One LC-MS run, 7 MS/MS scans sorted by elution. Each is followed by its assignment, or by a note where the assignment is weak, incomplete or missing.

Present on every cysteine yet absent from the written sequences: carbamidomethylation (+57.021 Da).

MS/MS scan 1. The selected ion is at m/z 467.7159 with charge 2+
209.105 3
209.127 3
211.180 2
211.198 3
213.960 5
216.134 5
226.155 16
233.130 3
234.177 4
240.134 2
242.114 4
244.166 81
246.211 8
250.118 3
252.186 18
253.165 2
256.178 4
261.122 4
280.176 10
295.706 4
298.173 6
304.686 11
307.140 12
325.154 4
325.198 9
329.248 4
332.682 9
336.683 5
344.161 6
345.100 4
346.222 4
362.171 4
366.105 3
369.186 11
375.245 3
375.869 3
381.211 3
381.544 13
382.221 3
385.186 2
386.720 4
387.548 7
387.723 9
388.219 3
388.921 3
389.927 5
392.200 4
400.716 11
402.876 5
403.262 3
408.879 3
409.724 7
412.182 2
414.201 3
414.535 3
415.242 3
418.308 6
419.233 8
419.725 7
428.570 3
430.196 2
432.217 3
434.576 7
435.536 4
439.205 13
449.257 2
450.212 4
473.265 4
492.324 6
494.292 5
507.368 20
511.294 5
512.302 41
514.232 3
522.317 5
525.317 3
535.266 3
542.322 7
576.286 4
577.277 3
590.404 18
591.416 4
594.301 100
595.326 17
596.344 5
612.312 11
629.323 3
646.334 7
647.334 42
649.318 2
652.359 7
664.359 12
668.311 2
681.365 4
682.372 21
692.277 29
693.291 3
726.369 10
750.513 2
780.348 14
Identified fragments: 252.186 y2 | 512.302 y4 | 780.348 y6 | 439.205 y7²⁺ | 242.114 b3 | 234.177 y2-H2O | 494.292 y4-H2O | 298.173 y5-H3PO4²⁺ | 682.372 y6-H3PO4 | 430.196 y7-H2O²⁺ | 325.154 b4-H3PO4
Potential peptides: {"GPST[+79.9663]PYTK[+4.0251]": 0.90, "GPS[+79.9663]TPYTK[+4.0251]": 0.05}
The site of the modification is ambiguous.

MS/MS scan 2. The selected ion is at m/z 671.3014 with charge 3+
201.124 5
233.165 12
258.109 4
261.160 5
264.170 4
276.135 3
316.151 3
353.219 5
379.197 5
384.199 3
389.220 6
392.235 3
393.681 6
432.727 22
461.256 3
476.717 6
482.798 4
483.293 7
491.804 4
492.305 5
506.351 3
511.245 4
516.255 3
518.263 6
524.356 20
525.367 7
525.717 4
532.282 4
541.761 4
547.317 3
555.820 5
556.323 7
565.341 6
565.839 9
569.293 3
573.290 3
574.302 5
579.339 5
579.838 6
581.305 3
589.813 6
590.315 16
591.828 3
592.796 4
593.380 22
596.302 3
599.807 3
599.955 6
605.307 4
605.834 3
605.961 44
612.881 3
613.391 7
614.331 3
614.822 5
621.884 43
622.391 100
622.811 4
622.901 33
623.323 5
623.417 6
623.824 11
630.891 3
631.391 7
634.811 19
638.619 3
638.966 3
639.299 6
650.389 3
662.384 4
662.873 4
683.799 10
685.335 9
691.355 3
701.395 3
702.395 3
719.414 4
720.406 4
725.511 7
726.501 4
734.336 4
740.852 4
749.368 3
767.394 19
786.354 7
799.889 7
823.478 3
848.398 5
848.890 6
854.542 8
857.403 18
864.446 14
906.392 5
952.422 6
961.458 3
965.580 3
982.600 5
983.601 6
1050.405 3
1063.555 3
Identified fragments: 683.799 y13²⁺ | 906.392 y17²⁺ | 201.124 b2 | 316.151 b3 | 857.403 b9 | 634.811 y13-H3PO4²⁺ | 685.335 y14-H3PO4²⁺ | 749.368 y15-H3PO4²⁺ | 799.889 y16-H3PO4²⁺
Potential peptides: {"SIDTQTPGGADR[+6.0201]GSNNS[+79.9663]SR[+6.0201]": 0.30, "SIDTQTPGGADR[+6.0201]GSNNSS[+79.9663]R[+6.0201]": 0.25, "SIDTQTPGGADR[+6.0201]GS[+79.9663]NNSSR[+6.0201]": 0.20}
The site of the modification is ambiguous.

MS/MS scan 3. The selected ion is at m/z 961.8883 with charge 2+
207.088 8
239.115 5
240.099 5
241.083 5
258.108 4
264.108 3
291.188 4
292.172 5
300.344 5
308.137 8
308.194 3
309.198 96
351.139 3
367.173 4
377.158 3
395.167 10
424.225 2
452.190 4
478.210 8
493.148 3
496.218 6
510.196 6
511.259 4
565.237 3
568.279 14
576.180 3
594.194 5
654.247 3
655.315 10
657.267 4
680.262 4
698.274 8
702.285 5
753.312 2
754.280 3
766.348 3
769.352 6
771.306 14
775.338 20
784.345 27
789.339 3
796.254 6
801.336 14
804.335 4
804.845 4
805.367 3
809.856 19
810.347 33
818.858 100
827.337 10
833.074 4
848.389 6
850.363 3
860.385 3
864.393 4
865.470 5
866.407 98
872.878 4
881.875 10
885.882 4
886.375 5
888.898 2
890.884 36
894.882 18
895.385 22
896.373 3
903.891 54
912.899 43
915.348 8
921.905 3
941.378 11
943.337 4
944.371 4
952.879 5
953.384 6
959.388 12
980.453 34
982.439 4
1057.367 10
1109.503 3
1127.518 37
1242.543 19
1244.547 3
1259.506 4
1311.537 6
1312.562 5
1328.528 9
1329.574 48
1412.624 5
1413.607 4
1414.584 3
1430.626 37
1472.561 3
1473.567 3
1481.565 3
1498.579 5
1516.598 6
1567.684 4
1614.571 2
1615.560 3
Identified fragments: 309.198 y2 | 424.225 y3 | 511.259 y4 | 568.279 y5 | 655.315 y6 | 769.352 y7 | 866.407 y8 | 980.453 y9 | 1127.518 y10 | 1242.543 y11 | 1329.574 y12 | 1430.626 y13 | 1567.684 y14 | 784.345 y14²⁺ | 493.148 b4 | 594.194 b5 | 796.254 b7 | 1057.367 b9 | 1614.571 b15 | 291.188 y2-H2O | 292.172 y2-NH3 | 848.389 y8-H2O | 1109.503 y10-H2O | 1312.562 y12-NH3 | 1412.624 y13-H2O | 1413.607 y13-NH3 | 775.338 y14-H2O²⁺ | 818.858 y15-H3PO4²⁺ | 258.108 b3-H3PO4 | 395.167 b4-H3PO4 | 496.218 b5-H3PO4 | 576.180 b5-H2O | 698.274 b7-H3PO4 | 959.388 b9-H3PO4 | 1516.598 b15-H3PO4 | 912.899 parent-H3PO4²⁺ | 952.879 parent-H2O²⁺ | 953.384 parent-NH3²⁺ | 239.115 int(HT)
Potential peptides: {"STS[+79.9663]HTSDFNPNSGSDQR[+6.0201]": 0.65, "S[+79.9663]TSHTSDFNPNSGSDQR[+6.0201]": 0.25, "ST[+79.9663]SHTSDFNPNSGSDQR[+6.0201]": 0.05}
The site of the modification is ambiguous.

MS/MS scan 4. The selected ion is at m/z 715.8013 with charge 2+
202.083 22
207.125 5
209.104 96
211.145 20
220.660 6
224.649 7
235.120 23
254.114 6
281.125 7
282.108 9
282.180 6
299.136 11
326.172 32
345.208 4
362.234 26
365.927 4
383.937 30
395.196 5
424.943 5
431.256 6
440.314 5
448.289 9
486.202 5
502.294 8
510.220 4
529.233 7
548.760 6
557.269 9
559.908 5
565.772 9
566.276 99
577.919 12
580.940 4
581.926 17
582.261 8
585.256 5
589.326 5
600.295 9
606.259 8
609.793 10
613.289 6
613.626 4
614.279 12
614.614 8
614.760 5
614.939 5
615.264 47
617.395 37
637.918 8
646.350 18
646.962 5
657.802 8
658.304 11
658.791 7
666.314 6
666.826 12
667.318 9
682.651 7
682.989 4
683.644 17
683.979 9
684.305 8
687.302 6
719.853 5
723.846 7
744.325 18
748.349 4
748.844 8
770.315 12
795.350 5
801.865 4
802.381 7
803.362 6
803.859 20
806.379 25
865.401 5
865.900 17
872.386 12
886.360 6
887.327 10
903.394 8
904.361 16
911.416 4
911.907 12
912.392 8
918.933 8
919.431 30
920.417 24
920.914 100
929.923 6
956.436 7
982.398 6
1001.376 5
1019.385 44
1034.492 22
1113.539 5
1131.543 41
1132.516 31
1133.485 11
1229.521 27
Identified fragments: 362.234 y3 | 529.233 y4 | 687.302 y6 | 744.325 y7 | 904.361 y8 | 1019.385 y9 | 1229.521 y11 | 615.264 y11²⁺ | 202.083 b2 | 299.136 b3 | 345.208 y3-NH3 | 431.256 y4-H3PO4 | 502.294 y5-H3PO4 | 582.261 y5-H2O | 589.326 y6-H3PO4 | 646.350 y7-H3PO4 | 806.379 y8-H3PO4 | 887.327 y8-NH3 | 1001.376 y9-H2O | 1034.492 y10-H3PO4 | 1131.543 y11-H3PO4 | 566.276 y11-H3PO4²⁺ | 606.259 y11-H2O²⁺ | 609.793 y12-H3PO4²⁺ | 281.125 b3-H2O | 282.108 b3-NH3 | 395.196 b4-NH3 | 510.220 b5-NH3 | 326.172 int(PLD) | 486.202 int(PLDC)
Potential peptides: {"NSPLDCGSAS[+79.9663]PNK[+4.0251]": 0.99}

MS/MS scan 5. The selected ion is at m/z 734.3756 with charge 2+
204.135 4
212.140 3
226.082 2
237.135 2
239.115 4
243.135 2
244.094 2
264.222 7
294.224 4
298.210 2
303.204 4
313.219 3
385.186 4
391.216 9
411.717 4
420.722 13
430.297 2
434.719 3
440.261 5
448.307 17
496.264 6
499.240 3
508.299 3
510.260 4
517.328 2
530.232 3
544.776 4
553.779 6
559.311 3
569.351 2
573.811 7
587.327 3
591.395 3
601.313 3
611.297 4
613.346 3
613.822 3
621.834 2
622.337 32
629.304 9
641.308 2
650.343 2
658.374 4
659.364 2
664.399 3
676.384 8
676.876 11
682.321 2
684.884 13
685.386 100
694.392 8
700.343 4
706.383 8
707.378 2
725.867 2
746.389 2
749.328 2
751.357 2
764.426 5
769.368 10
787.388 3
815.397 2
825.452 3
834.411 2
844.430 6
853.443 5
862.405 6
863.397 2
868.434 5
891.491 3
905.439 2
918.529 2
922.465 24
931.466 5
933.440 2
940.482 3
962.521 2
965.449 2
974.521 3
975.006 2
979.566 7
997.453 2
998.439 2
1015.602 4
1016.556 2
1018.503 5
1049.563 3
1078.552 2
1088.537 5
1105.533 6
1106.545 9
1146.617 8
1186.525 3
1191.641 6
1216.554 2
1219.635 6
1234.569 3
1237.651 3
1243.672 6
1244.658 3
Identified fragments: 264.222 y2 | 448.307 y4 | 391.216 b3 | 559.311 b5 | 706.383 b6 | 853.443 b7 | 430.297 y4-H2O | 517.328 y5-H3PO4 | 664.399 y6-H3PO4 | 979.566 y9-H3PO4 | 922.465 b8-H3PO4 | 510.260 b9-H3PO4²⁺ | 1106.545 b10-H3PO4 | 1186.525 b10-H2O | 553.779 b10-H3PO4²⁺ | 1219.635 b11-H3PO4 | 825.452 a7 | 685.386 parent-H3PO4²⁺ | 725.867 parent-NH3²⁺
Potential peptides: {"NNR[+6.0201]PAFFS[+79.9663]PSLK[+4.0251]": 0.98}

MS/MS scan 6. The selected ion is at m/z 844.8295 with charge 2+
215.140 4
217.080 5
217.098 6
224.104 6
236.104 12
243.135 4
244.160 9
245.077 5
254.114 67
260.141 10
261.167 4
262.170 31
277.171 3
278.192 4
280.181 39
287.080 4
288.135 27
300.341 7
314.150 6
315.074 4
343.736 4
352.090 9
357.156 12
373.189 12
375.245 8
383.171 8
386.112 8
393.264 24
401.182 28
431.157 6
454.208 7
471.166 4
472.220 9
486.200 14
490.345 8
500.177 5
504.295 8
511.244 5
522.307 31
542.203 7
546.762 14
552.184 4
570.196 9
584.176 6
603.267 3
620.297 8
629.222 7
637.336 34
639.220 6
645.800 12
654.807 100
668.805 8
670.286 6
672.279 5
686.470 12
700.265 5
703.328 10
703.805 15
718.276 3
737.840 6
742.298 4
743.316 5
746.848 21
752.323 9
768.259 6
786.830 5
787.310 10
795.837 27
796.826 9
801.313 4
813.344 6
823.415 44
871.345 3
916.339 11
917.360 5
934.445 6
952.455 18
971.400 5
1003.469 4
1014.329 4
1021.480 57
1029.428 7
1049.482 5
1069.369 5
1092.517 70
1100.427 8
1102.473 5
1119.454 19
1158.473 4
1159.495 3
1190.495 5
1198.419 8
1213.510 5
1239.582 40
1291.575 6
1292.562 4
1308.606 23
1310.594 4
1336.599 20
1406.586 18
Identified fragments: 280.181 y2 | 393.264 y3 | 522.307 y4 | 637.336 y5 | 823.415 y6 | 952.455 y7 | 1119.454 y8 | 1190.495 y9 | 801.313 y12²⁺ | 352.090 b3 | 570.196 b5 | 262.170 y2-H2O | 504.295 y4-H2O | 934.445 y7-H2O | 1021.480 y8-H3PO4 | 511.244 y8-H3PO4²⁺ | 1092.517 y9-H3PO4 | 546.762 y9-H3PO4²⁺ | 1239.582 y10-H3PO4 | 1406.586 y11-H3PO4 | 752.323 y12-H3PO4²⁺ | 254.114 b3-H3PO4 | 401.182 b4-H3PO4 | 472.220 b5-H3PO4 | 552.184 b5-H2O | 639.220 b6-H3PO4 | 768.259 b7-H3PO4 | 1069.369 b9-H3PO4 | 1198.419 b10-H3PO4 | 542.203 a5 | 795.837 parent-H3PO4²⁺ | 215.140 int(EI-CO) | 217.080 int(DE-CO) | 243.135 int(EI) | 245.077 int(DE) | 287.080 int(S[+79.9663]F-CO) | 315.074 int(S[+79.9663]F) | 386.112 int(S[+79.9663]FA) | 431.157 int(EWD)
Potential peptides: {"SPS[+79.9663]FAS[+79.9663]EWDEIEK[+4.0251]": 0.98}

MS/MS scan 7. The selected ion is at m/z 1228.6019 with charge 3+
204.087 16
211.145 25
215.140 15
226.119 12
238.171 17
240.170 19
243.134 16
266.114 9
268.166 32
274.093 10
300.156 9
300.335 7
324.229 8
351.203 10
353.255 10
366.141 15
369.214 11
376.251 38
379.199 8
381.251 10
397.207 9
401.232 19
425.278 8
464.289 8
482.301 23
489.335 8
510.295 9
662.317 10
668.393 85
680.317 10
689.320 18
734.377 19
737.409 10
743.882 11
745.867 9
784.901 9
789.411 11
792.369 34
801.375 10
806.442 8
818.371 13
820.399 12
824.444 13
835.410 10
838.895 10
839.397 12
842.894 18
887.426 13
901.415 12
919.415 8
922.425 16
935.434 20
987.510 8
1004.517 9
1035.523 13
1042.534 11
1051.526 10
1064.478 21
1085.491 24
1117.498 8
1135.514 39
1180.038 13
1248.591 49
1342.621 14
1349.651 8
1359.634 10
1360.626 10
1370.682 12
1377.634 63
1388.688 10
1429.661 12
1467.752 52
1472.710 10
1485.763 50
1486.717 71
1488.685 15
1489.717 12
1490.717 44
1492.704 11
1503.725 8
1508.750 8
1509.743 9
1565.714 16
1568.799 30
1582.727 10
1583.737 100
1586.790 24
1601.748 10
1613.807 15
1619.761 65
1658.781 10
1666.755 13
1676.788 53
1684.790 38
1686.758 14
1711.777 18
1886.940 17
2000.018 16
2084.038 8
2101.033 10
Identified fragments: 238.171 y2 | 401.232 y3 | 668.393 y6 | 922.425 y8 | 1085.491 y9 | 1342.621 y12 | 1429.661 y13 | 1583.737 y15 | 792.369 y15²⁺ | 1684.790 y16 | 842.894 y16²⁺ | 1004.517 y19²⁺ | 820.399 b7 | 935.434 b8 | 1064.478 b9 | 1135.514 b10 | 1248.591 b11 | 1377.634 b12 | 689.320 b12²⁺ | 1490.717 b13 | 745.867 b13²⁺ | 1619.761 b14 | 1676.788 b15 | 838.895 b15²⁺ | 887.426 b16²⁺ | 1886.940 b17 | 2000.018 b18 | 2101.033 b19 | 737.409 y7-H3PO4 | 818.371 y7-NH3 | 369.214 y7-H3PO4²⁺ | 824.444 y8-H3PO4 | 987.510 y9-H3PO4 | 1388.688 y14-H3PO4 | 1485.763 y15-H3PO4 | 1565.714 y15-H2O | 1586.790 y16-H3PO4 | 1666.755 y16-H2O | 1488.685 y28-NH3²⁺ | 1117.498 b10-H2O | 1359.634 b12-H2O | 1360.626 b12-NH3 | 680.317 b12-H2O²⁺ | 1472.710 b13-H2O | 1601.748 b14-H2O | 801.375 b14-H2O²⁺ | 1658.781 b15-H2O | 2084.038 b19-NH3 | 1042.534 b19-NH3²⁺ | 211.145 int(PL) | 215.140 int(IT) | 243.134 int(LE) | 268.166 int(GPL) | 300.156 int(LEG) | 324.229 int(PLI) | 381.251 int(GPLI) | 397.207 int(LEGP) | 425.278 int(PLIT) | 839.397 b15²⁺+i
Potential peptides: {"K[+4.0251]LDDQSEDEALELEGPLITPGSGSIYSS[+79.9663]PGLYSK[+4.0251]": 0.95}

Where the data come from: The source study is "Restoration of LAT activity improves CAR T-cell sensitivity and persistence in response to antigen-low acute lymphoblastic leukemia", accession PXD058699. The sample derives from Homo sapiens. The proteins had been digested by trypsin. Acquisition: HCD on Q Exactive HF-X.